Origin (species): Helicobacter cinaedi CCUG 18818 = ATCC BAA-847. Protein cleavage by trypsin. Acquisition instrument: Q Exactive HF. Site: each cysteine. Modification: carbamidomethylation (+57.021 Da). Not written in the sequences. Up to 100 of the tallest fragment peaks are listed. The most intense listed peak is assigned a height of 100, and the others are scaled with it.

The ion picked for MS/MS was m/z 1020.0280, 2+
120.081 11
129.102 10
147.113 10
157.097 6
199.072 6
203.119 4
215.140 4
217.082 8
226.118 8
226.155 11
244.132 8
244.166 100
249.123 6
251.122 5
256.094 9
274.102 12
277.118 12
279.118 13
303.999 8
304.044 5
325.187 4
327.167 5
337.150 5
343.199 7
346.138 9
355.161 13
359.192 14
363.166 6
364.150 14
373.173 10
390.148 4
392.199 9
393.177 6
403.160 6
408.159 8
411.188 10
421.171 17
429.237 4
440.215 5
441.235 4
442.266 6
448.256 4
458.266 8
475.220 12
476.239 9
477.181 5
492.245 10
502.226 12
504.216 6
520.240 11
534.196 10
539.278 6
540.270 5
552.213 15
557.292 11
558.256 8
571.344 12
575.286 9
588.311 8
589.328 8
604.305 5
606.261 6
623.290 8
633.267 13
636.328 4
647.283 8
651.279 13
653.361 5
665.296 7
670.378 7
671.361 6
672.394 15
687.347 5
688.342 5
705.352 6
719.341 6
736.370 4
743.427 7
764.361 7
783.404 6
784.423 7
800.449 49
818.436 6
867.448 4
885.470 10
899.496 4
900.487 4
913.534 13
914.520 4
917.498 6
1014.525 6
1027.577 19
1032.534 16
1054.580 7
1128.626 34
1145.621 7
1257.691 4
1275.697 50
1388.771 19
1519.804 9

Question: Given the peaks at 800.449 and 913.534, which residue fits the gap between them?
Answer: The gap comes to 113.085. The residue that fits is leucine or isoleucine (L/I), residue mass 113.084.

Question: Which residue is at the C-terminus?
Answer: Lysine, i.e. K.

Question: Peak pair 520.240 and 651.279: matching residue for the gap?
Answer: That is a gap of 131.039, so it matches methionine (M) (residue mass 131.040).

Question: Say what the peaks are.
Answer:
y1+ +K: 147.113
y2+ +P: 244.166
y3+ +D: 359.192
y4+ +V: 458.266
y5+ +L: 571.344
y6+ +T: 672.394
y7+ +A: 743.427
y8+ +G: 800.449
y9+ +I: 913.534
y10+ +N: 1027.577
y11+ +T: 1128.626
y12+ +F: 1275.697
y13+ +I: 1388.771
y14+ +M: 1519.804
b2+ +VG: 157.097
b3+ +S: 244.132
b4+ +E: 373.173
b5+ +F: 520.240
b6+ +M: 651.279
b7+ +I: 764.361
y2-H2O+: 226.155
y4-NH3+: 441.235
y12-H2O+: 1257.691
b3-H2O+: 226.118
b4-H2O+: 355.161
b5-H2O+: 502.226
b6-H2O+: 633.267
a2+: 129.102
a5+: 492.245
a7+: 736.370
internal SE-H2O: 199.072
internal TL: 215.140
internal SE: 217.082
internal FT: 249.123
internal FM-CO: 251.122
internal GSE-H2O: 256.094
internal GSE: 274.102
internal EF: 277.118
internal FM: 279.118
internal IGAT: 343.199
internal SEF-H2O: 346.138
internal FTN: 363.166
internal SEF: 364.150
internal EFM-H2O: 390.148
internal FMI: 392.199
internal EFM: 408.159
internal GSEF: 421.171
internal TLVD: 429.237
F immonium: 120.081

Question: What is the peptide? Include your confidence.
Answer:
1) VGSEFMIFTNIGATLVDPK (confidence 99%)

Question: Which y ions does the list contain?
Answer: y1, y2, y3, y4, y5, y6, y7, y8, y9, y10, y11, y12, y13 and y14.

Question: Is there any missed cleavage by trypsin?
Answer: No site was missed.

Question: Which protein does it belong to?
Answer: dCTP deaminase (dcd, A0AAI8QHP1), residues 44 to 62.

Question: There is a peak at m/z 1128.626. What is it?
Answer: The peak at m/z 1128.626 comes from y11+, that is, the last 11 residues (TNIGATLVDPK), charge 1+.